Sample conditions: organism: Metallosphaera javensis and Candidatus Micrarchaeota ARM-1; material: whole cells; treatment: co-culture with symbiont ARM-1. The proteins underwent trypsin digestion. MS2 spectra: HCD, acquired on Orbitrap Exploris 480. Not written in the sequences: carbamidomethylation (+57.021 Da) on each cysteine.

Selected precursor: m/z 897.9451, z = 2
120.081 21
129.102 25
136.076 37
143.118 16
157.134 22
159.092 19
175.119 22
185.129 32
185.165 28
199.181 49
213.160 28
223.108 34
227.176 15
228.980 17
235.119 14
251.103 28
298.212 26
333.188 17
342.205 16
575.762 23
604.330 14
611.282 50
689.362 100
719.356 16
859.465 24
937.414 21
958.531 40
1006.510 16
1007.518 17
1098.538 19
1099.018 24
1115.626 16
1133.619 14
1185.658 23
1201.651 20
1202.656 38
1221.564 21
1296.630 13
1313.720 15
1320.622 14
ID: CTGYQNIVNAILDASR
Match probability: 90%
Mods: only the fixed ones
Chemical formula: C75H123N23O26S
Precursor mass error: +1.5 ppm
Share of listed intensity explained: 18%
Bond coverage: 6 of 15
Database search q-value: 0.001
Observed mass: 1793.876 Da
Assigned peaks:
136.076,imm(Y)
175.119,y1
333.188,y3
859.465,y8
958.531,y9
1185.658,y11
1313.720,y12